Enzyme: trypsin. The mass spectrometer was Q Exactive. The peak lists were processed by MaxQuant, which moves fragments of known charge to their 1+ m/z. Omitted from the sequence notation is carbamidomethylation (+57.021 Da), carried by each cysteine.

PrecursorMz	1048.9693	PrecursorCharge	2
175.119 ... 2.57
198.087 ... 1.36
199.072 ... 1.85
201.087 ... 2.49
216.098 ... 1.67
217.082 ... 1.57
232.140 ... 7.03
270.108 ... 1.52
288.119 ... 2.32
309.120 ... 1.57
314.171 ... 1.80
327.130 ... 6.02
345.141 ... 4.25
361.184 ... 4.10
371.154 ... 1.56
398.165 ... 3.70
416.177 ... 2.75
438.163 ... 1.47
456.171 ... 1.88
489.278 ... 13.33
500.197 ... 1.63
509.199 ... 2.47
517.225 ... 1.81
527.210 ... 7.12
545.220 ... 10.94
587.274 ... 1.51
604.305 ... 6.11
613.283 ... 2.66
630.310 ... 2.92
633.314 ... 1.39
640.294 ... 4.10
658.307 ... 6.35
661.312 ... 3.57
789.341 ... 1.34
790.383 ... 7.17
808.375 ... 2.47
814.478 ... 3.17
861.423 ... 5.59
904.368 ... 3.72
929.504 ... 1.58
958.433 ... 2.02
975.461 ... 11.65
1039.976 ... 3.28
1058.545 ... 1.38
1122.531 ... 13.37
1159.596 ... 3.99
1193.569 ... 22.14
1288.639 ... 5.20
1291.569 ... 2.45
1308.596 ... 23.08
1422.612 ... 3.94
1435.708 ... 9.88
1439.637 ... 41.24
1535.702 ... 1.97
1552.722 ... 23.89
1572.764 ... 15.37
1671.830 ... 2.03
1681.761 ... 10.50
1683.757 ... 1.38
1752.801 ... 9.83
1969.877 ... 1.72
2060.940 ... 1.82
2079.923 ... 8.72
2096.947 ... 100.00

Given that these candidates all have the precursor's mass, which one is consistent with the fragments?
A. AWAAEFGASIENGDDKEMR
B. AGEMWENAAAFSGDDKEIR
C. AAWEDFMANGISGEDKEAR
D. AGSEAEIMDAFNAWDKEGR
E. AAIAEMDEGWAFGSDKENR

D

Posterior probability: 99%
Labelled peaks:
m/z 2096.947: parent
m/z 1439.637: y12
m/z 1552.722: y13
m/z 1308.596: y11
m/z 1193.569: y10
m/z 1122.531: y9
m/z 489.278: y4
m/z 975.461: y8
m/z 545.220: b6
m/z 1681.761: y14
m/z 1752.801: y15
m/z 790.383: y6
m/z 527.210: b6-H2O
m/z 232.140: y2
m/z 658.307: b7
m/z 604.305: y5
m/z 327.130: b4-H2O
m/z 861.423: y7
m/z 345.141: b4
m/z 361.184: y3
m/z 640.294: b7-H2O
m/z 1422.612: y12-NH3
m/z 904.368: b9
m/z 398.165: b5-H2O
m/z 630.310: a7
m/z 416.177: b5
m/z 175.119: y1
m/z 201.087: int. EA
m/z 1291.569: y11-NH3
m/z 288.119: int. SEA
m/z 958.433: y8-NH3
m/z 1535.702: y13-NH3
m/z 199.072: int. SE-H2O
m/z 517.225: a6
m/z 314.171: int. AEI
m/z 216.098: b3
m/z 217.082: int. SE
m/z 270.108: int. SEA-H2O
m/z 587.274: y5-NH3
m/z 198.087: b3-H2O
m/z 789.341: b8